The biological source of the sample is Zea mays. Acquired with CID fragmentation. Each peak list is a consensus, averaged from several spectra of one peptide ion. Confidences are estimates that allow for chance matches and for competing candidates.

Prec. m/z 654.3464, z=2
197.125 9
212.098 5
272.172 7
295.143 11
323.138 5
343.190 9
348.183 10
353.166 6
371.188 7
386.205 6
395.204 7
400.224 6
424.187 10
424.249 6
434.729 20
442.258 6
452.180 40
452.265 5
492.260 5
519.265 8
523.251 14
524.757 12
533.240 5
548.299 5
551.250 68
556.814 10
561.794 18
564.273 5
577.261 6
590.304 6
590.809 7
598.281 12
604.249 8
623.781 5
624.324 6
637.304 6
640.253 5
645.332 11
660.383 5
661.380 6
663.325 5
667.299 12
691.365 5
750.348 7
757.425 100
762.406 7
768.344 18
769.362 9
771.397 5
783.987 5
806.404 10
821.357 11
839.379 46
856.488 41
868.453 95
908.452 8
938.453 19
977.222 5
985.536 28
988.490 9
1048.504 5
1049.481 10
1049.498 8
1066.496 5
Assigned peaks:
* 757.425 = y6
* 551.250 = b6
* 856.488 = y7
* 452.180 = b5
* 985.536 = y8
* 561.794 = y9 2+
* 523.251 = a6
* 645.332 = p-H2O 2+
* 295.143 = a4
* 424.187 = a5
* 908.452 = b9
* 272.172 = y2
* 590.809 = y10 2+ isotope
* 400.224 = y3
* 590.304 = y10 2+
* 323.138 = b4
* 660.383 = y5
* 533.240 = b6-H2O
Peptide: GAGHEVPLFQPR (very strong)
Modified residues: none
Calculated mass: 1306.6782 Da
Cleavages seen: 8 of 11